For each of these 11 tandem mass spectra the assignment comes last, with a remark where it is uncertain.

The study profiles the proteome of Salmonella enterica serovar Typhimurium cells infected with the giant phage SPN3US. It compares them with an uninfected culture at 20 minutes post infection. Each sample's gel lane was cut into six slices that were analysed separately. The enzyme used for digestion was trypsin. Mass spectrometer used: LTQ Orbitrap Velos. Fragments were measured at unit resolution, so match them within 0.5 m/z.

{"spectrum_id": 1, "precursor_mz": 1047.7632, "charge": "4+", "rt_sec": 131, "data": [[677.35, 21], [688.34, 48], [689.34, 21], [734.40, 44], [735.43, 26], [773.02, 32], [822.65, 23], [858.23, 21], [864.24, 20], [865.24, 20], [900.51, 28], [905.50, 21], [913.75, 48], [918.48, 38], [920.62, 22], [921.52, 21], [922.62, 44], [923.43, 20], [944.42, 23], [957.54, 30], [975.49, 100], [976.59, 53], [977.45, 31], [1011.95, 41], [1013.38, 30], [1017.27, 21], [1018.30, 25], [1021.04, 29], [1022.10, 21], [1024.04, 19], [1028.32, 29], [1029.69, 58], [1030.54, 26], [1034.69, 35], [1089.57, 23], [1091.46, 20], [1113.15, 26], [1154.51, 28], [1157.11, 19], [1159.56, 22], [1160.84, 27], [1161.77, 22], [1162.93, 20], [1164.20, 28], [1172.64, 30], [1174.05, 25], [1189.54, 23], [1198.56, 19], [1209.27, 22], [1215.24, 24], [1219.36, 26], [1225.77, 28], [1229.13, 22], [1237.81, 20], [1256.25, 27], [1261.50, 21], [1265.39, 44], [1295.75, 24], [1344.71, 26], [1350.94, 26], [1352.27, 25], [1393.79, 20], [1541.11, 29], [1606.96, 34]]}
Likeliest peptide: unknown
Observed mass: 4187.024 Da

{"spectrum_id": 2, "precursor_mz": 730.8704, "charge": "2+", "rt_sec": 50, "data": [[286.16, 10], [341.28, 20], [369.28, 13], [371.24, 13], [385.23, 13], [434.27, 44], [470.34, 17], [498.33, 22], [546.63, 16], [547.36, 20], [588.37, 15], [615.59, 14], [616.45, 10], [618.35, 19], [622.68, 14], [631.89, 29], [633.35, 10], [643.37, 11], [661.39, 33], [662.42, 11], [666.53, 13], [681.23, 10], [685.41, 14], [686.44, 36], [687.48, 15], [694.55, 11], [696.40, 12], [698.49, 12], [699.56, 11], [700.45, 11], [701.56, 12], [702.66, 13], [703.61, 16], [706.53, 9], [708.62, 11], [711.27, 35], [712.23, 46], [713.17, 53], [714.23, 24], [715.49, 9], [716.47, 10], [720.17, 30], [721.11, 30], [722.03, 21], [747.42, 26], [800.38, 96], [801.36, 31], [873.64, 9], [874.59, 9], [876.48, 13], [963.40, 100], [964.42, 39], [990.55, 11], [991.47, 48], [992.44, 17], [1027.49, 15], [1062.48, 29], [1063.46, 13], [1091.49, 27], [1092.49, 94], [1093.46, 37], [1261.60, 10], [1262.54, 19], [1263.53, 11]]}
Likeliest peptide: no peptide assigned
Observed mass: 1459.726 Da

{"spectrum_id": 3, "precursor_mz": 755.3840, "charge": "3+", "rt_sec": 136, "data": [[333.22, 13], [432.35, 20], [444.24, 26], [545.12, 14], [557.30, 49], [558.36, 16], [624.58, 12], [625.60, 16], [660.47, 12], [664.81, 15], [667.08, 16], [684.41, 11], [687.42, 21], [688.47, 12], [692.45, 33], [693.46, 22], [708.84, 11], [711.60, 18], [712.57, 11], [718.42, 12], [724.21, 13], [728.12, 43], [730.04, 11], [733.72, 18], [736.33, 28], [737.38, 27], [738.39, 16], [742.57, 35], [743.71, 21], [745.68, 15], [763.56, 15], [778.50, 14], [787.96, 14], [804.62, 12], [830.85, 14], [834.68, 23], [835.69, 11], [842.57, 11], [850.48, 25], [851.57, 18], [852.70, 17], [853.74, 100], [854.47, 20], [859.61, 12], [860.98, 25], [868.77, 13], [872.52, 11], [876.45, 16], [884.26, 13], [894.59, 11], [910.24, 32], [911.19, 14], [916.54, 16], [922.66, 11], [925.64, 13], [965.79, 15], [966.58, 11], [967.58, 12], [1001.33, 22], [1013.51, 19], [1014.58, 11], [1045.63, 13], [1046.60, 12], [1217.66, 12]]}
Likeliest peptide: no peptide assigned
Observed mass: 2263.130 Da

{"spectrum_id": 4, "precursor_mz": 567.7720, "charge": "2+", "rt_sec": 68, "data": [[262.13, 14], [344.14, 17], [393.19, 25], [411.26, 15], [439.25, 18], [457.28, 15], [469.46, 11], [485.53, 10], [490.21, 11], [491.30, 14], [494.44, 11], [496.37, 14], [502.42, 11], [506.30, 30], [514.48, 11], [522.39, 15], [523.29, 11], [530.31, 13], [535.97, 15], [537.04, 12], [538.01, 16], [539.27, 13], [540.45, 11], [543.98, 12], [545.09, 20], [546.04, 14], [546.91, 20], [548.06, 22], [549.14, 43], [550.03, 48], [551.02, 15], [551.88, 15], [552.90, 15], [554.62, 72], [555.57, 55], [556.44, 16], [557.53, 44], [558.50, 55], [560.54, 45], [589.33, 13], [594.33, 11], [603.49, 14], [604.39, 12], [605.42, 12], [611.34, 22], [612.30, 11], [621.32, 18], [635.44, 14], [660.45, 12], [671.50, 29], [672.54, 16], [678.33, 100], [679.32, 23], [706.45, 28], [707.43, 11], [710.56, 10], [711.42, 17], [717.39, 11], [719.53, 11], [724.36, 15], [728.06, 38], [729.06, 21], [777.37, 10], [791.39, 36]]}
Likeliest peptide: AGSGALMGDLDK (favoured)
Observed mass: 1133.529 Da
Annotation:
262.13	y2
344.14	b5
439.25	b6-H2O
457.28	b6
490.21	y4
558.50	parent-H2O++
678.33	y6
679.32	y6 isotope
791.39	y7

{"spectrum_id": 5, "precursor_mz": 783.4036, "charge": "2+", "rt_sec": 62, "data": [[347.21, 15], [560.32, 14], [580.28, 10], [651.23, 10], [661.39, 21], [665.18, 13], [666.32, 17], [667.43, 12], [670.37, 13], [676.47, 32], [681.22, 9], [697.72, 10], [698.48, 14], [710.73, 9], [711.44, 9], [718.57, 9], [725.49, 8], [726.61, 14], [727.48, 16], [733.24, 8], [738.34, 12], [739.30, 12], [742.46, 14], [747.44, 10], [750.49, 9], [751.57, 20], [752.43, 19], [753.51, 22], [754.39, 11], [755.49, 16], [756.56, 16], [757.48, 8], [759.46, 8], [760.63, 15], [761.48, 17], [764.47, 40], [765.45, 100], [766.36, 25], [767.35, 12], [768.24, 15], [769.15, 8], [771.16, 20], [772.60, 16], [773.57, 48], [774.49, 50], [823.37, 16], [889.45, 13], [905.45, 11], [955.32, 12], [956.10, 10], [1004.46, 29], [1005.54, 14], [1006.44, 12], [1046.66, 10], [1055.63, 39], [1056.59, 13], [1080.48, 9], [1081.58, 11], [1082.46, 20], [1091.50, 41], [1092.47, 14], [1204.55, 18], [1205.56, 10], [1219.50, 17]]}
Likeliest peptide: LTM[Oxidation]LSDDLTNVTVK (secure)
Formula: C66H116N16O25S
Precursor error: -5.9 ppm
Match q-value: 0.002
Observed mass: 1564.793 Da
Order not shown by the fragments: L1-T2, D7-L8, N10-V11, T12-K14
Annotation:
347.21	y3
560.32	y5
661.39	y6
676.47	y12++
889.45	y8
905.45	b8
1004.46	y9
1005.54	y9 isotope
1091.50	y10
1092.47	y10 isotope
1204.55	y11
1205.56	y11 isotope
1219.50	b11

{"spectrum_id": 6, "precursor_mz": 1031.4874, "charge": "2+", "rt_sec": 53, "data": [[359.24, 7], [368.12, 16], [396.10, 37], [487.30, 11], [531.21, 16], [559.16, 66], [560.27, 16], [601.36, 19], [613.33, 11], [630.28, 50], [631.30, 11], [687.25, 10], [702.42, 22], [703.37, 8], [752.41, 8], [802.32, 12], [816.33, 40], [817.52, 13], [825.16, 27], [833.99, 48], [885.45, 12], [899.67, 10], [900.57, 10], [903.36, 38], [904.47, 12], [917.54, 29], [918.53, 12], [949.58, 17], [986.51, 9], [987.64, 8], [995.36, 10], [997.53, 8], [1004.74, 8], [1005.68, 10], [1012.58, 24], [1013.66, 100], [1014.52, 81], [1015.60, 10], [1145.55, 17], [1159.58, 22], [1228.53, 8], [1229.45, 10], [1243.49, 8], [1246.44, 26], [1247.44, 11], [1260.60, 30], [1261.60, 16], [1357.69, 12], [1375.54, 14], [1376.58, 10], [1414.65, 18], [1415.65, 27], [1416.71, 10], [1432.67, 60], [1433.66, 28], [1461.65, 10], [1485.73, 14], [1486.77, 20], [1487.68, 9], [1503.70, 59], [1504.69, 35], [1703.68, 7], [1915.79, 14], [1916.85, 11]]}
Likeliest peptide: [Gln->pyro-Glu]-QGNLYAGDTQNTNTNQLVK (secure)
Formula: C86H136N26O33
Precursor error: -7.8 ppm
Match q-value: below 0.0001
Observed mass: 2060.960 Da
Order not shown by the fragments: Q1-L4, Q10-N11, L17-V18
Annotation:
359.24	y3
368.12	a4
396.10	b4
487.30	y4
531.21	a5
559.16	b5
560.27	b5 isotope
601.36	y5
613.33	b6-NH3
630.28	b6
631.30	b6 isotope
687.25	b7
702.42	y6
703.37	y6 isotope
752.41	y14++
802.32	b8
816.33	y7
817.52	y7 isotope
833.99	y15++
903.36	b9
904.47	b9 isotope
917.54	y8
918.53	y8 isotope
1145.55	b11
1159.58	y10
1228.53	b12-H2O
1229.45	b12-NH3
1246.44	b12
1247.44	b12 isotope
1260.60	y11
1261.60	y11 isotope
1357.69	y12-H2O
1375.54	y12
1376.58	y12 isotope
1414.65	y13-H2O
1415.65	y13-NH3
1416.71	y13-NH3 isotope
1432.67	y13
1433.66	y13 isotope
1461.65	b14
1485.73	y14-H2O
1486.77	y14-NH3
1487.68	y14-NH3 isotope
1503.70	y14
1504.69	y14 isotope
1703.68	b16
1915.79	b18
1916.85	b18 isotope

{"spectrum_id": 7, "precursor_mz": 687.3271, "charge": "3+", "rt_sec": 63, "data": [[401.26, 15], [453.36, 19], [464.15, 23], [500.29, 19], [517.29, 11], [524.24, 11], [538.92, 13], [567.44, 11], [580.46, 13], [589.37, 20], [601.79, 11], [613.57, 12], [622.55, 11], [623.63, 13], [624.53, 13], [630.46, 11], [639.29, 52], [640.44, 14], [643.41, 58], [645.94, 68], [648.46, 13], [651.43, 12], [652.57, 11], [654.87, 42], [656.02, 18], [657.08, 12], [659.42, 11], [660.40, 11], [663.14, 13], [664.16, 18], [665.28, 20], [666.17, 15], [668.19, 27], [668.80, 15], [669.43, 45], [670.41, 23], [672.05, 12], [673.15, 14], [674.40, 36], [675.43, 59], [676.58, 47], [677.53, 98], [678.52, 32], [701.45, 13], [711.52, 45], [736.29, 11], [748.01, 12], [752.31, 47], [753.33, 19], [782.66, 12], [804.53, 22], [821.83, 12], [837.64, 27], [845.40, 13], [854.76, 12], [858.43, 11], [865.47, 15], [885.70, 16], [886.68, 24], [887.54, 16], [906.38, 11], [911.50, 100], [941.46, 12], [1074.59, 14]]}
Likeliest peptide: HANPC[Carbamidomethyl]GVAVSTTILDAYDR (secure)
Formula: C87H138N26O30S
Precursor error: -9.6 ppm
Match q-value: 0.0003
Observed mass: 2058.959 Da
Order not shown by the fragments: H1-V7, A8-V9, S10-T12, Y17-R19
Annotation:
453.36	y3
524.24	y4
639.29	y5
640.44	y5 isotope
645.94	b13-H2O++
654.87	b13++
663.14	y12++
711.52	b14++
736.29	b7
752.31	y6
753.33	y6 isotope
804.53	b16++
865.47	y7
906.38	b9

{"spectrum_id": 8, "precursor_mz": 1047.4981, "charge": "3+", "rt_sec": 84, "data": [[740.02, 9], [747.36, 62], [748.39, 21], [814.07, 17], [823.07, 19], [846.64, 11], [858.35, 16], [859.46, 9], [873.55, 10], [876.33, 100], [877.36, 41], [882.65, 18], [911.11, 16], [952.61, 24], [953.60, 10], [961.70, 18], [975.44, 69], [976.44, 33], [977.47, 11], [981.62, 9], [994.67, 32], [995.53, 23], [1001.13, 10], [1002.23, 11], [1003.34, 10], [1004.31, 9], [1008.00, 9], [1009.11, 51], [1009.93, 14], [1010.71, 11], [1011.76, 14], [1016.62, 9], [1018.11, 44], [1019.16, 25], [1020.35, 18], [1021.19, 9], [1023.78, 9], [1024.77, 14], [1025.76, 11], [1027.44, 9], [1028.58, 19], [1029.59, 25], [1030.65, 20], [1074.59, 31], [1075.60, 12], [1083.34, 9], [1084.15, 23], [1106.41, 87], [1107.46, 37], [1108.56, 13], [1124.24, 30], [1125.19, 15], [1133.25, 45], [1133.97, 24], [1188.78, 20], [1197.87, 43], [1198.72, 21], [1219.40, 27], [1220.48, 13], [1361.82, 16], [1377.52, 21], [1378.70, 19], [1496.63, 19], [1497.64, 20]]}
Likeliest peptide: LIDYGFHAPTM[Oxidation]SFPVAGTLMVEPTESEGK (probable)
Formula: C141H214N32O45S2
Precursor error: -5.0 ppm
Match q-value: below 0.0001
Observed mass: 3139.472 Da
Order not shown by the fragments: L1-F13, P14-A16, P23-G28
Annotation:
747.36	y7
748.39	y7 isotope
823.07	y16++
858.35	y8-H2O
859.46	y8-H2O isotope
876.33	y8
877.36	y8 isotope
882.65	b16++
911.11	b17++
961.70	b18++
975.44	y9
976.44	y9 isotope
1009.11	b19-H2O++
1018.11	b19++
1074.59	b20-H2O++
1106.41	y10
1107.46	y10 isotope
1124.24	b21-H2O++
1133.25	b21++
1197.87	b22++
1219.40	y11
1220.48	y11 isotope
1377.52	y13
1378.70	y13 isotope
1496.63	b13
1497.64	b28++

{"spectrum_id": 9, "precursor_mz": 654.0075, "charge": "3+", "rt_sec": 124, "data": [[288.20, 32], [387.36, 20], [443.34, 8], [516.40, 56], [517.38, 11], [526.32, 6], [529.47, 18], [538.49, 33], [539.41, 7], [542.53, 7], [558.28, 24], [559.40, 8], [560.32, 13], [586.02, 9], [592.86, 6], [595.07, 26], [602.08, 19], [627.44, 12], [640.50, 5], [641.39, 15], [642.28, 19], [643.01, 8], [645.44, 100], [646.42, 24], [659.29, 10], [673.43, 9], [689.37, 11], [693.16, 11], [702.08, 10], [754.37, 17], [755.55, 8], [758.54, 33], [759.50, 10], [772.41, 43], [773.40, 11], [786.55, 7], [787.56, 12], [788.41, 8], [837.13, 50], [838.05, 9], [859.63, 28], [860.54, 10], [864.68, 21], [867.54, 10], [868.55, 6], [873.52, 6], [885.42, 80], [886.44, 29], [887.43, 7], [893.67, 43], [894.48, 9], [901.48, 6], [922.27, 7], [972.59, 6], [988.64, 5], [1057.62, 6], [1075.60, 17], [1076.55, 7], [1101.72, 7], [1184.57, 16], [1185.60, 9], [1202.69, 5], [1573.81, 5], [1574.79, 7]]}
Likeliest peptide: VDDDLTLLSETLEEVLR (secure)
Formula: C84H142N20O33
Precursor error: -2.1 ppm
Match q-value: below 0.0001
Observed mass: 1959.001 Da
Order not shown by the fragments: V1-D2, D3-L5
Annotation:
288.20	y2
387.36	y3
443.34	b8++
516.40	y4
517.38	y4 isotope
529.47	y9-H2O++
538.49	y9++
542.53	b10-H2O++
558.28	b5
559.40	b5 isotope
586.02	y10-H2O++
592.86	b11-H2O++
595.07	y10++
602.08	b11++
627.44	y5-H2O
641.39	b6-H2O
645.44	y5
646.42	y5 isotope
659.29	b6
693.16	y12-H2O++
702.08	y12++
754.37	b7-H2O
755.55	b7-H2O isotope
758.54	y6
759.50	y6 isotope
772.41	b7
773.40	b7 isotope
787.56	b14++
837.13	b15++
859.63	y7
860.54	y7 isotope
864.68	y15-H2O++
867.54	b8-H2O
868.55	b8-H2O isotope
873.52	y15++
885.42	b8
886.44	b8 isotope
893.67	b16++
922.27	y16-H2O++
972.59	b9
988.64	y8
1057.62	y9-H2O
1075.60	y9
1076.55	y9 isotope
1101.72	b10
1202.69	b11
1573.81	b14

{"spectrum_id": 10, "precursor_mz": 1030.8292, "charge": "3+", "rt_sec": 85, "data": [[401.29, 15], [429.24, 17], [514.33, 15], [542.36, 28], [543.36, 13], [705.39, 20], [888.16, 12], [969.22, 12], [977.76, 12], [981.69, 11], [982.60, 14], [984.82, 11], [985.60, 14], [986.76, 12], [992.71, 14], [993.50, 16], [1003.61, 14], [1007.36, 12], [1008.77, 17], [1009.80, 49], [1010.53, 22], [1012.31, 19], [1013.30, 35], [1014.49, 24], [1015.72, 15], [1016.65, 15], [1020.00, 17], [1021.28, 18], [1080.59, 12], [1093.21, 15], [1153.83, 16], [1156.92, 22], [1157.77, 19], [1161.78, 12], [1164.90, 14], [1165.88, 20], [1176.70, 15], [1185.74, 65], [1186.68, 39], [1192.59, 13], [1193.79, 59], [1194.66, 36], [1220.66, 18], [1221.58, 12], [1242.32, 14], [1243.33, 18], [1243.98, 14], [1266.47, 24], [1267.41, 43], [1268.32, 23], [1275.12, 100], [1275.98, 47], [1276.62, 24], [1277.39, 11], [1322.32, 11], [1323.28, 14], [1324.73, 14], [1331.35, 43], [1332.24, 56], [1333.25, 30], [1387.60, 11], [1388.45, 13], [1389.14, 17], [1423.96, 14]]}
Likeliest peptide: FPAIIYGGSEAPIAIELDHDQVM[Oxidation]NM[Oxidation]QAK (probable)
Formula: C136H212N34O44S2
Precursor error: -5.8 ppm
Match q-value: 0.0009
Observed mass: 3089.466 Da
Order not shown by the fragments: F1-P2, G8-S9, E10-A14, I15-K28
Annotation:
429.24	b4
542.36	b5
543.36	b5 isotope
705.39	b6
888.16	y15++ or y24+++
1093.21	y19++
1164.90	y21++
1193.79	y22++
1275.12	y23++
1331.35	y24++
1387.60	b14
1388.45	y25++
1423.96	y26++

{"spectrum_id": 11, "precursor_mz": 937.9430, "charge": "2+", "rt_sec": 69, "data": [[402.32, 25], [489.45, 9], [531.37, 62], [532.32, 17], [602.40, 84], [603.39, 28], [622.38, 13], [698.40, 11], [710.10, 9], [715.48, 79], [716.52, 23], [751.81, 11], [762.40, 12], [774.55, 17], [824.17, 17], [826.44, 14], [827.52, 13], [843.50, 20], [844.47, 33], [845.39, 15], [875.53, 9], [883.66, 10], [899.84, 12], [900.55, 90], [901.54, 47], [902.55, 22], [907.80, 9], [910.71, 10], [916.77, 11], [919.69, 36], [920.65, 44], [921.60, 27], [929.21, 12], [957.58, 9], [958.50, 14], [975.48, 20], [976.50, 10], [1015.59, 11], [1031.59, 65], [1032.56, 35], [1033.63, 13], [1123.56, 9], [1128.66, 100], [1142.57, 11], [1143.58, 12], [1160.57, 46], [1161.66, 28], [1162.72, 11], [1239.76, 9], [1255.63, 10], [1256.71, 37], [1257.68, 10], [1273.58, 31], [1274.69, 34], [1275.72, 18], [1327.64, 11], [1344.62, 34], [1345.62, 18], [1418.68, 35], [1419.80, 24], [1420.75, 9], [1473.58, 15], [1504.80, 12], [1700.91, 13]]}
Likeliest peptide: IDVEGSNEMGQLAENLR (secure)
Formula: C76H127N23O30S
Precursor error: -6.7 ppm
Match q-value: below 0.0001
Observed mass: 1873.871 Da
Order not shown by the fragments: I1-D2, G5-S6, N7-E8, N15-L16
Annotation:
402.32	y3
531.37	y4
532.32	y4 isotope
602.40	y5
603.39	y5 isotope
698.40	b7-NH3 or y6-NH3
710.10	y13++
715.48	y6
716.52	y6 isotope
774.55	y14++
824.17	y15++
826.44	b8-H2O
843.50	y7
844.47	b8
845.39	b8 isotope
900.55	y8
901.54	y8 isotope
929.21	parent-H2O++
958.50	b9-NH3
975.48	b9
976.50	b9 isotope
1031.59	y9
1142.57	b11-H2O
1143.58	y10-NH3 or b11-NH3
1160.57	y10 or b11
1255.63	b12-H2O
1273.58	b12
1274.69	y11
1275.72	y11 isotope
1327.64	b13-NH3
1344.62	b13
1345.62	b13 isotope
1418.68	y13
1419.80	y13 isotope
1473.58	b14
1700.91	b16